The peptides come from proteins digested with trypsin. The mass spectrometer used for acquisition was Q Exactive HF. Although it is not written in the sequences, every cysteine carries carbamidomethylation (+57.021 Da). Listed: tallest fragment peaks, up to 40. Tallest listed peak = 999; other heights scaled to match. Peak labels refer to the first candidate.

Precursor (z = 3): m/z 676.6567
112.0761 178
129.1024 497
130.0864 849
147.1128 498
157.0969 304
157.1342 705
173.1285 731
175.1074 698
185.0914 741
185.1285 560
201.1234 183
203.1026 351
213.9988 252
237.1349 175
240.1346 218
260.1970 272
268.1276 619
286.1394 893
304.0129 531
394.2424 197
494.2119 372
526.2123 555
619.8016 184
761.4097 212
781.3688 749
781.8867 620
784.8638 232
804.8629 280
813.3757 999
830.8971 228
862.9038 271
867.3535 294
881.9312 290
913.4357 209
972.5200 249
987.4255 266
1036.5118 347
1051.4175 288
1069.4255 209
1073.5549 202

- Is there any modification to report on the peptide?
  Yes: oxidation on M13.

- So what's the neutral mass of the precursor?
  2026.948 Da = 3 × (m/z − 1.00728).

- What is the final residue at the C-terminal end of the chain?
  Lysine, i.e. K.

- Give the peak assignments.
  813.3757: y15^2+ | 286.1394: b3-H2O | 130.0864: y1-NH3 | 185.0914: b2-H2O | 173.1285: int TV-CO | 175.1074: a2 | 147.1128: y1 | 129.1024: y1-H2O | 203.1026: b2 | 1036.5118: y9 | 157.0969: int VG | 804.8629: y15-NH3^2+ | 260.1970: y2 | 862.9038: y16^2+ | 784.8638: y14^2+ | 761.4097: y6 | 913.4357: y17^2+ | 1073.5549: y10-CH4SO | 619.8016: y11^2+ | 201.1234: int TV

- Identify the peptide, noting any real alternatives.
  - TTTVGSQDTTGAM(ox)TRDEIK [99%]

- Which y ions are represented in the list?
  y1, y2, y6, y9, y11, y14, y15, y16 and y17.

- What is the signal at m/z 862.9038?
  The annotation at m/z 862.9038 is y16^2+, which stands for the last 16 residues (VGSQDTTGAMTRDEIK), charge 2+.